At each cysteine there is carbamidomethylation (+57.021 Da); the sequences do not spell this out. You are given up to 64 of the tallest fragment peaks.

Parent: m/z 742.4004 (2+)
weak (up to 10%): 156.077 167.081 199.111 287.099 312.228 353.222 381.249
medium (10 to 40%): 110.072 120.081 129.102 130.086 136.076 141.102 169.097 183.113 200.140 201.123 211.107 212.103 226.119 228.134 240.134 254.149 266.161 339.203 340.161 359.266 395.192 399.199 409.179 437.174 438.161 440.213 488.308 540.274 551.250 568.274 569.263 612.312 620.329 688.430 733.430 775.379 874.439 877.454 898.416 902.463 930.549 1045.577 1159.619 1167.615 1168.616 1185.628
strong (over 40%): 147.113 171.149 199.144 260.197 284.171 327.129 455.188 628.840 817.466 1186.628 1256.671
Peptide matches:
1) LNPNDIESIEVLK (prob. 98%)
Intensity explained: 41% | Bonds covered: 10 of 12 | Measured neutral mass: 1482.786 Da | Residues whose order the peaks leave open: L1-N2, S8-I9
Annotation:
628.840  y_11^2
817.466  y_7
147.113  y_1
1256.671  y_11
327.129  internal-PND
260.197  y_2
129.102  y_1-H2O
1045.577  y_9
1159.619  y_10
688.430  y_6
228.134  b_2
130.086  y_1-NH3
930.549  y_8
488.308  y_4
200.140  a_2
211.107  b_2-NH3
440.213  internal-PNDI
359.266  y_3
620.329  y_11-NH3^2

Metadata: This sample is of Segatella baroniae B14 origin. Sample conditions: strain: B14; material: cells; medium: M2-B. Digestion protease: trypsin. Fragmentation: HCD; instrument: Q Exactive HF.